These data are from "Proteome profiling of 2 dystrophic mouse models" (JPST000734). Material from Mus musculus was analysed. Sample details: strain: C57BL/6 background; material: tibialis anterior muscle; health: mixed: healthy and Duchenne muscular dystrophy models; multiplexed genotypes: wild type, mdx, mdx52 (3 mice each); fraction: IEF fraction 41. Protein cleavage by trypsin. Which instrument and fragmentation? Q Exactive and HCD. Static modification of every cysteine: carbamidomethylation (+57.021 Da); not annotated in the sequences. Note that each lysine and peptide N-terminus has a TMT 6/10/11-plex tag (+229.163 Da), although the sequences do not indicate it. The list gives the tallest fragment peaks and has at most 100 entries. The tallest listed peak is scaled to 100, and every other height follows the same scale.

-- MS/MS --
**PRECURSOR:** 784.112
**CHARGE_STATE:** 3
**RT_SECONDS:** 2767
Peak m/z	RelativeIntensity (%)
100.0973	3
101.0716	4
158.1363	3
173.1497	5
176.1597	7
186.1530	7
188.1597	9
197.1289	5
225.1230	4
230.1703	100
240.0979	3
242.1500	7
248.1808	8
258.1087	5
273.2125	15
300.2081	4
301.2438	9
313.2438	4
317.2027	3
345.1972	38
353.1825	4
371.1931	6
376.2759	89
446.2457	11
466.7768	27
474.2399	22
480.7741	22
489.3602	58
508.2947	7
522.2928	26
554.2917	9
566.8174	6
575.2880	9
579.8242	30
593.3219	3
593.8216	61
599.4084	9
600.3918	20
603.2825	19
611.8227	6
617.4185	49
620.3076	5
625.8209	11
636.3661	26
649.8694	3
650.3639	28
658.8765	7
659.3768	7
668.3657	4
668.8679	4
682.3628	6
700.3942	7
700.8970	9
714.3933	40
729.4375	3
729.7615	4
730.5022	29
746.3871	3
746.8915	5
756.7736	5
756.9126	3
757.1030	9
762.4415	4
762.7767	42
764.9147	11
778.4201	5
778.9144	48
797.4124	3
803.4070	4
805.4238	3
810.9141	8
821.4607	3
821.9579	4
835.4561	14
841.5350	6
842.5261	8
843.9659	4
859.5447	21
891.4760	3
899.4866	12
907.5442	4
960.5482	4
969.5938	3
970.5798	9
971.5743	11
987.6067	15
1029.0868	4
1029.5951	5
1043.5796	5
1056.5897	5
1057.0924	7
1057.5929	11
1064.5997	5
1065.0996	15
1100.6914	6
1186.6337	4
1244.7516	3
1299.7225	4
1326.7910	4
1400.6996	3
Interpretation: DEEKM[Oxidation]E[Methyl]LQEIQLK (confidence 45%); DEEKM[Oxidation]E[Methyl]IQEIQLK (confidence 45%)
These differ only by I and L, which have the same mass.
Neutral mass: 2349.314 Da
Peak assignments (top candidate): 376.2759 [y1], 489.3602 [y2], 617.4185 [y3], 730.5022 [y4], 859.5447 [y5], 987.6067 [y6], 1100.6914 [y7], 345.1972 [b1], 474.2399 [b2], 603.2825 [b3], 960.5482 [b4], 480.7741 [b4^2], 554.2917 [b5^2], 625.8209 [b6^2], 682.3628 [b7^2], 746.3871 [b8^2], 810.9141 [b9^2], 599.4084 [y3-H2O], 600.3918 [y3-NH3], 841.5350 [y5-H2O], 842.5261 [y5-NH3], 969.5938 [y6-H2O], 970.5798 [y6-NH3], 1326.7910 [y9-CH4SO], 1043.5796 [b5-CH4SO], 1186.6337 [b6-CH4SO], 1299.7225 [b7-CH4SO], 317.2027 [a1], 446.2457 [a2], 575.2880 [a3], 762.7767 [parent-CH4SO^3], 353.1825 [int LQE-H2O], 371.1931 [int LQE], 101.0716 [imm Q], 230.1703 [intact tag], 746.8915 [b8^2+i]